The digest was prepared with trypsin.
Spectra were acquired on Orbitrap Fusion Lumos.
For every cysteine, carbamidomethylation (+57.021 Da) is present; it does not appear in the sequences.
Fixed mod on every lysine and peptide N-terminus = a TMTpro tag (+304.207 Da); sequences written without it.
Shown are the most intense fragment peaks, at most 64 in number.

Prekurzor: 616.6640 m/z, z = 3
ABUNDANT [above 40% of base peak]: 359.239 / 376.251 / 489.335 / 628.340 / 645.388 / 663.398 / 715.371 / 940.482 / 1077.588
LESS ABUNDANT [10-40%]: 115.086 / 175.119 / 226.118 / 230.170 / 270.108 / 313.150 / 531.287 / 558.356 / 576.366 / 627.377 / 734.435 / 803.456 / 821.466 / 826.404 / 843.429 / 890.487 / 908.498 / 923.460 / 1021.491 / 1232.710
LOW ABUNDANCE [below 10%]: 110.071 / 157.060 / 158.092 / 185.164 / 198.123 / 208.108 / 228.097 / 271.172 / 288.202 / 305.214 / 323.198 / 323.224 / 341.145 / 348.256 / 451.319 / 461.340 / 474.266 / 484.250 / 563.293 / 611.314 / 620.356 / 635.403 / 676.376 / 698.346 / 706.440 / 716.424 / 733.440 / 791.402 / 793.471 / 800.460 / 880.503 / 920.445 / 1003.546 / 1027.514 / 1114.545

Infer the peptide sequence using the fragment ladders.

At charge 3+, a precursor m/z of 616.6640 gives a neutral mass of 1846.970 Da.

Here is the y series, read from the C-terminus and starting from water plus a proton (19.018):
y1 175.119: +156.101 = R
y2 288.202: +113.083 = L/I
y3 359.239: +71.037 = A
y4 474.266: +115.027 = D
y5 531.287: +57.021 = G
y6 628.340: +97.053 = P
y7 715.371: +87.031 = S
y8 843.429: +128.058 = Q
y9 940.482: +97.053 = P
y10 1027.514: +87.032 = S
y11 1114.545: +87.031 = S
Last y -> MH+ (whole peptide): 733.43 = an unresolved gap

b series from the N-terminal end, starting value H+ (1.007):
b1 376.251: +375.244 = A with the terminal +304.21
b2 489.335: +113.084 = L/I
b3 576.366: +87.031 = S
b4 663.398: +87.032 = S
b5 734.435: +71.037 = A
b6 821.466: +87.031 = S
b7 908.498: +87.032 = S

The matching peptide is AISSASSPQSPGDALR; 1846.971 Da is its calculated mass. These steps cannot tell L from I.

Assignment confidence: 99%
Annotation:
* 175.12 = y1
* 288.20 = y2
* 359.24 = y3
* 474.27 = y4
* 531.29 = y5
* 628.34 = y6
* 715.37 = y7
* 843.43 = y8
* 940.48 = y9
* 1027.51 = y10
* 1114.55 = y11
* 376.25 = b1
* 489.34 = b2
* 576.37 = b3
* 663.40 = b4
* 734.44 = b5
* 821.47 = b6
* 908.50 = b7
* 158.09 = y1-NH3
* 271.17 = y2-NH3
* 611.31 = y6-NH3
* 698.35 = y7-NH3
* 826.40 = y8-NH3
* 923.46 = y9-NH3
* 558.36 = b3-H2O
* 645.39 = b4-H2O
* 716.42 = b5-H2O
* 803.46 = b6-H2O
* 890.49 = b7-H2O
* 348.26 = a1
* 461.34 = a2
* 635.40 = a4
* 706.44 = a5
* 793.47 = a6
* 880.50 = a7
* 198.12 = PQ-CO internal
* 226.12 = PQ internal
* 270.11 = PGD internal
* 313.15 = SPQ internal
* 341.15 = PGDA internal
* 305.21 = tag ion